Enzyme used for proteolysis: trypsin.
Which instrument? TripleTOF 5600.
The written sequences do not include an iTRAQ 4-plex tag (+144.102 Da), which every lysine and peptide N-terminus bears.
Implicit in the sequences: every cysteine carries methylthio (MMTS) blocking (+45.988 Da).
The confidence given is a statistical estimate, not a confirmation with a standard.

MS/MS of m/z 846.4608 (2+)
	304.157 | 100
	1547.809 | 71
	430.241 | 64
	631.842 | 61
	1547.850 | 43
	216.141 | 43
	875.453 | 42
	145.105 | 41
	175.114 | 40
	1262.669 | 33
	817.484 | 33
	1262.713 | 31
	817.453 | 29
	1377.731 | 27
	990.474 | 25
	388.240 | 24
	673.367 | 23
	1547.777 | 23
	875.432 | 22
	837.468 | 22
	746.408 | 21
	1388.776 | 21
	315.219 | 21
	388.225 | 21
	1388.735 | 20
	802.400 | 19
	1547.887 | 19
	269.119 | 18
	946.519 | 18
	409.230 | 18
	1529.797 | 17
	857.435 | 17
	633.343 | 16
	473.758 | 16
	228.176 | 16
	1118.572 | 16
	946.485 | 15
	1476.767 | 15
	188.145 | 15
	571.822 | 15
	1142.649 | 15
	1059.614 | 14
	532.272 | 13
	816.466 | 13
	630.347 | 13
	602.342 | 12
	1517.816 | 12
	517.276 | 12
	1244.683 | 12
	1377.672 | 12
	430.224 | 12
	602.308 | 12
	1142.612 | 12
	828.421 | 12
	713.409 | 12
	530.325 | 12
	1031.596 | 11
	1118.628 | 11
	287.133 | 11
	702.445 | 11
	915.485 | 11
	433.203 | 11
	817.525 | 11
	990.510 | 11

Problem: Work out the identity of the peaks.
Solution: 304.157 y2 +ER | 433.203 y3 +E | 532.272 y4 +V | 746.408 y6 +LT | 875.453 y7 +E | 990.474 y8 +D | 1262.669 y9 +K | 631.842 y9(2+) | 1377.672 y10 +D | 1476.767 y11 +V | 315.219 b2 +AV | 430.241 b3 +D | 702.445 b4 +K | 817.453 b5 +D | 946.519 b6 +E | 473.758 b6(2+) | 630.347 b9(2+) +LTV | 1388.735 b10 +E | 1517.816 b11 +E | 287.133 y2-17 | 857.435 y7-18 | 1244.683 y9-18 | 1142.612 b8-18 | 571.822 b8-18(2+) | 517.276 internal-KDE

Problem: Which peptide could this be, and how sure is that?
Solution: AVDKDELTVEER (99%)